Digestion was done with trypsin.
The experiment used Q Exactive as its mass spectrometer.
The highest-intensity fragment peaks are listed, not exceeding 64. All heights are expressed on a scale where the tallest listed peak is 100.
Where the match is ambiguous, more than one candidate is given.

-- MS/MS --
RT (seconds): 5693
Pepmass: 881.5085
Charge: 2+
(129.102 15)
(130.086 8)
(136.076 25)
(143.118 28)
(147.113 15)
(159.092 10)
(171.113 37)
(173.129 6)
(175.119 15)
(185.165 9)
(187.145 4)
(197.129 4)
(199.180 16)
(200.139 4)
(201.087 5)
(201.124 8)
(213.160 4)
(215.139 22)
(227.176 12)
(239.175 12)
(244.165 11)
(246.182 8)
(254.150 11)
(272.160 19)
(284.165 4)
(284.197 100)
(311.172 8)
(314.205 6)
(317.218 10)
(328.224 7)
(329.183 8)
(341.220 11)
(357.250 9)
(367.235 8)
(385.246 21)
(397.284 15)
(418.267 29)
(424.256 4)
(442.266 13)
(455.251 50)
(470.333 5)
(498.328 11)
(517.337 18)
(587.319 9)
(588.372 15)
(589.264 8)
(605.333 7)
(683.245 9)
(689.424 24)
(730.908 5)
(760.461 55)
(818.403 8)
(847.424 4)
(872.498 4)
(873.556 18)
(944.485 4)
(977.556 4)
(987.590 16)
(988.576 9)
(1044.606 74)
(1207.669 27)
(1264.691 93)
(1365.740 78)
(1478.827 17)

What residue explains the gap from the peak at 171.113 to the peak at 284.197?
Observed difference: 113.084. Matching residue: leucine or isoleucine (L/I). Residue mass: 113.084.

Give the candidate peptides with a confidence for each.
GIILTGYGNIATAVTAVK (confidence 99%)

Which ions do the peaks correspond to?
y1-H2O+: 129.10
y1-NH3+: 130.09
imm. Y: 136.08
a2+: 143.12
y1+: 147.11
b2+: 171.11
VT-CO internal: 173.13
LT-CO internal: 187.15
LT-H2O internal: 197.13
II-CO internal: 199.18
VT internal: 201.12
LT internal: 215.14
II internal: 227.18
y2+: 246.18
LTG-H2O internal: 254.15
LTG internal: 272.16
b3+: 284.20
y3+: 317.22
ILT internal: 328.22
ILTG internal: 385.25
b4+: 397.28
y4+: 418.27
a5+: 470.33
b5+: 498.33
y5+: 517.34
y6+: 588.37
y7+: 689.42
y15-H2O++: 730.91
y8+: 760.46
parent-H2O++: 872.50
y10+: 987.59
y11+: 1044.61
y12+: 1207.67
y13+: 1264.69
y14+: 1365.74
y15+: 1478.83

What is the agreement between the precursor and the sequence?
Error -0.7 ppm vs. calculated m/z 881.5091.

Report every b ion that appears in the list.
b2, b3, b4 and b5.

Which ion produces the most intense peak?
m/z 284.197 is due to b3+, that is, the first 3 residues (GII), charge 1+.